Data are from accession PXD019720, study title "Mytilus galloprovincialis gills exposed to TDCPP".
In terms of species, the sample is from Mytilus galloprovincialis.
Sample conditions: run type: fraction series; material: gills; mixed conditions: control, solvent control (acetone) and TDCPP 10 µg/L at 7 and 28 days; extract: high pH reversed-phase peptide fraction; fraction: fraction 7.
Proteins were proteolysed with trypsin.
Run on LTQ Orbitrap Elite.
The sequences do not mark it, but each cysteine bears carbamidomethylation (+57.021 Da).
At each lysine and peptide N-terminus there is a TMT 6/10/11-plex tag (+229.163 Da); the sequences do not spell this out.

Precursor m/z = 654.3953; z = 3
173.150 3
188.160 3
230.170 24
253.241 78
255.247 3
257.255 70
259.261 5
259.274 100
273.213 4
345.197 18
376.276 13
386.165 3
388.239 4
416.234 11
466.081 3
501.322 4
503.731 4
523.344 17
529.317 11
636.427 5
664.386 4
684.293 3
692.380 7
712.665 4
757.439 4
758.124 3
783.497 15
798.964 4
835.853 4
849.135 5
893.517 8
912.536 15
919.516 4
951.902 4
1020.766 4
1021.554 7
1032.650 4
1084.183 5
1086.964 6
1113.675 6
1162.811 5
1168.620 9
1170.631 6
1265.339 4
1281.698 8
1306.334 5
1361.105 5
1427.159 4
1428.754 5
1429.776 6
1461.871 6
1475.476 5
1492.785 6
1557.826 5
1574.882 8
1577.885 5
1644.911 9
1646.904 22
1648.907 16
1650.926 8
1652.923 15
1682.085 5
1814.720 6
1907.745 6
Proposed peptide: DAIYKEFLFK, 0.99
PTMs: only the fixed ones
Chemical formula: C87[13C]12H152N15[15N]3O22
Precursor error: -0.1 ppm
Intensity explained: 22%
Measured neutral mass: 1960.164 Da
Residues whose order the peaks leave open: none
Fragment assignments:
173.150 3 ?
188.160 3 ?
230.170 24 tag ion
253.241 78 ?
255.247 3 ?
257.255 70 ?
259.261 5 ?
259.274 100 ?
273.213 4 ?
345.197 18 b1
376.276 13 y1
386.165 3 ?
388.239 4 a2
416.234 11 b2
466.081 3 ?
501.322 4 a3
503.731 4 ?
523.344 17 y2
529.317 11 b3
636.427 5 y3
664.386 4 a4
684.293 3 ?
692.380 7 b4
712.665 4 ?
757.439 4 ?
758.124 3 ?
783.497 15 y4
798.964 4 ?
835.853 4 ?
849.135 5 ?
893.517 8 ?
912.536 15 y5
919.516 4 ?
951.902 4 ?
1020.766 4 ?
1021.554 7 ?
1032.650 4 ?
1084.183 5 ?
1086.964 6 ?
1113.675 6 ?
1162.811 5 ?
1168.620 9 ?
1170.631 6 ?
1265.339 4 ?
1281.698 8 ?
1306.334 5 ?
1361.105 5 ?
1427.159 4 ?
1428.754 5 ?
1429.776 6 ?
1461.871 6 ?
1475.476 5 ?
1492.785 6 ?
1557.826 5 ?
1574.882 8 ?
1577.885 5 ?
1644.911 9 ?
1646.904 22 ?
1648.907 16 ?
1650.926 8 ?
1652.923 15 ?
1682.085 5 ?
1814.720 6 ?
1907.745 6 ?